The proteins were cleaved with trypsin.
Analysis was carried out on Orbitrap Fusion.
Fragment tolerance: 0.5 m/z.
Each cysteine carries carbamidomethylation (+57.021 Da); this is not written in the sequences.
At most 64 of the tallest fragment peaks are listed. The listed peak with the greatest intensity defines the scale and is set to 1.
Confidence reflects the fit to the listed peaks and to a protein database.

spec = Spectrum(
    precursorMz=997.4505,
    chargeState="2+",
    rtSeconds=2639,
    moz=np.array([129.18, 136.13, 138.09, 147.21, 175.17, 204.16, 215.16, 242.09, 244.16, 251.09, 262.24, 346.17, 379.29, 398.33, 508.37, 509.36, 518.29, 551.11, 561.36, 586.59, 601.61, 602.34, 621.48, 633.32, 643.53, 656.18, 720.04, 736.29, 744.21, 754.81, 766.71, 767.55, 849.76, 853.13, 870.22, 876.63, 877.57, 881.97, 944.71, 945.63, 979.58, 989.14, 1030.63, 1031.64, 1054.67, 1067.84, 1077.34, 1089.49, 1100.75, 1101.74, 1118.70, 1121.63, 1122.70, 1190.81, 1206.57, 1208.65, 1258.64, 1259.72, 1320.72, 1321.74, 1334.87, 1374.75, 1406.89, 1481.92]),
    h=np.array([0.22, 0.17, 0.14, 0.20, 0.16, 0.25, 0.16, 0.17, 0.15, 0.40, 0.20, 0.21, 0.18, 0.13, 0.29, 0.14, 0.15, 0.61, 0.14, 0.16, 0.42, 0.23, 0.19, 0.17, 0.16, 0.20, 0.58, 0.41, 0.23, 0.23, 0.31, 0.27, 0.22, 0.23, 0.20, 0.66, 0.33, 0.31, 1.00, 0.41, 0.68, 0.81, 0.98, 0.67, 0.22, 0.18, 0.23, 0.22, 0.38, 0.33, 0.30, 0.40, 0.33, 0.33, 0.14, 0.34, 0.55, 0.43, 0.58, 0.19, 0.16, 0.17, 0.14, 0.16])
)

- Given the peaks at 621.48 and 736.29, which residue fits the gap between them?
  A gap of 114.81 fits aspartate (D), residue mass 115.03.

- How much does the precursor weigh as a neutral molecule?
  The m/z less the proton mass (1.00728), all multiplied by 2, is 1992.886 Da.

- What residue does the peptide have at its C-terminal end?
  K = lysine.

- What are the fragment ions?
  129.18: y1-H2O, 136.13: Imm-Y, 147.21: y1, 244.16: y2-H2O, 251.09: b2, 262.24: y2, 379.29: b3, 508.37: y4 or b4, 621.48: b5, 736.29: b6, 1258.64: y10, 1259.72: y10 isotope

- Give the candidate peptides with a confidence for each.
  LHQELDPYCSNEFVDK [99%]

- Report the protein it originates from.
  Bifunctional fucokinase/GDP-fucose pyrophosphorylase (FKGP, Q9LNJ9), residues 983 to 998; number of other genes with the same peptide: 3.

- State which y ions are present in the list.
  y1, y2 and y10.

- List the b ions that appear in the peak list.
  b2, b3, b5 and b6.

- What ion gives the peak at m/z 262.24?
  At m/z 262.24 the ion is y2, which denotes the last 2 residues (DK), charge 1+.